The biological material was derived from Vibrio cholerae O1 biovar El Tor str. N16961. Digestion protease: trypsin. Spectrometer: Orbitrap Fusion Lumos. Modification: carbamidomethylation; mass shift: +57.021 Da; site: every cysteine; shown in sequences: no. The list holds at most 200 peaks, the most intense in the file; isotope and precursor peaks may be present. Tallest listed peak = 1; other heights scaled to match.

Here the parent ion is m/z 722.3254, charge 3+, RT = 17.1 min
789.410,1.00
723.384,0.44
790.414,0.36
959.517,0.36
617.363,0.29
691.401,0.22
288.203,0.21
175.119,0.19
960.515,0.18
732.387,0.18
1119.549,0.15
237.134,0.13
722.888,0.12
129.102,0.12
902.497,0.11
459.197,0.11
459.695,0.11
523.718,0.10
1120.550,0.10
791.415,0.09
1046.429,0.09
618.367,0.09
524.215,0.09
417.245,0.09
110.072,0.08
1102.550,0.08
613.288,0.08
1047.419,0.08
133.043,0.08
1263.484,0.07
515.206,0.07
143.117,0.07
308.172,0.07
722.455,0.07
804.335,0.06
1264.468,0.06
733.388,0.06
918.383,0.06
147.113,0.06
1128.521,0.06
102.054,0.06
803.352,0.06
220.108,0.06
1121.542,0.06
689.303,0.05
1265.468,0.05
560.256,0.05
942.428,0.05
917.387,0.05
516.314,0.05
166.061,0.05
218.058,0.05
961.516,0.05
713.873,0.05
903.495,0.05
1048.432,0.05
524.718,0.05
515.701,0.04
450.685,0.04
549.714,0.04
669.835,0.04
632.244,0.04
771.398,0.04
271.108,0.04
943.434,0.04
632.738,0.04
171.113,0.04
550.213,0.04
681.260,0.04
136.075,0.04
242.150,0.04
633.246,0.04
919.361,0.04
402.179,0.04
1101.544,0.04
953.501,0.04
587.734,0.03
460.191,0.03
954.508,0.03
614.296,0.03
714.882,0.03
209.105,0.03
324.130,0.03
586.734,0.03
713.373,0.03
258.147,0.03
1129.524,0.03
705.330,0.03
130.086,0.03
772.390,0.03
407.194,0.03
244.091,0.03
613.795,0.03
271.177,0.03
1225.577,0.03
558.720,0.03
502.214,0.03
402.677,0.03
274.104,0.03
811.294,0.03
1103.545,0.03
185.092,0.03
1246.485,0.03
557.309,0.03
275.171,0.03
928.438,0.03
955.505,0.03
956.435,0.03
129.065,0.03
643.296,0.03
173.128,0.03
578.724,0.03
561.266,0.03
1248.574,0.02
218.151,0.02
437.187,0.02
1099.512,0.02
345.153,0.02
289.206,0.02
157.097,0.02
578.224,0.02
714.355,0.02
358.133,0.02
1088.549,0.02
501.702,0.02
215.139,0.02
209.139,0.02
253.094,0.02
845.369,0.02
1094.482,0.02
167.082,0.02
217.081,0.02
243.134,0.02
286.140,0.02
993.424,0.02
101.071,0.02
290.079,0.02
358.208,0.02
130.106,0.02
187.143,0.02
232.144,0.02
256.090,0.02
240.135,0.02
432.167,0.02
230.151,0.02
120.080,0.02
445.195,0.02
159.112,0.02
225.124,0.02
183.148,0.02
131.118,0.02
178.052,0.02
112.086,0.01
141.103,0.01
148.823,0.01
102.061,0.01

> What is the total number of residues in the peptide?
Number of residues: 19.

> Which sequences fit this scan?
VHAHDENNECGIGDTVEIR (99%)

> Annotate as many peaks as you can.
102.054 [imm E], 110.072 [imm H], 112.086 [imm R-NH3], 133.043 [imm C(cam)], 143.117 [internal-GI-CO], 171.113 [internal-GI], 175.119 [y1], 209.105 [internal-HA], 209.139 [a2], 215.139 [internal-EI-CO], 217.081 [internal-DT], 218.058 [internal-CG], 225.124 [internal-EI-H2O], 237.134 [b2], 243.134 [internal-EI], 244.091 [internal-EN], 253.094 [internal-HD], 271.177 [y2-NH3], 274.104 [internal-GDT], 286.140 [internal-IGD], 288.203 [y2], 289.206 [y2 isotope], 290.079 [internal-EC], 308.172 [b3], 324.130 [internal-AHD], 345.153 [b6++], 402.179 [b7++], 402.677 [b7++ isotope], 417.245 [y3], 445.195 [internal-DTVE], 450.685 [b8-NH3++], 459.197 [b8++], 459.695 [b8++ isotope], 515.206 [b9-NH3++], 516.314 [y4], 523.718 [b9++], 524.215 [b9++ isotope], 524.718 [b9++ 2nd isotope], 560.256 [b5], 617.363 [y5], 618.367 [y5 isotope], 632.244 [b11++], 689.303 [b6], 732.387 [y6], 733.388 [y6 isotope], 771.398 [y7-H2O], 772.390 [y7-NH3], 789.410 [y7], 790.414 [y7 isotope], 791.415 [y7 2nd isotope], 803.352 [b7], 902.497 [y8], 903.495 [y8 isotope], 917.387 [b8], 959.517 [y9], 960.515 [y9 isotope], 961.516 [y9 2nd isotope], 1046.429 [b9], 1101.544 [y10-H2O], 1119.549 [y10], 1120.550 [y10 isotope], 1263.484 [b11]

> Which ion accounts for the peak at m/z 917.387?
Peak at m/z 917.387, assigned b8: the first 8 residues (VHAHDENN), charge 1+.

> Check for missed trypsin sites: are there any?
Zero.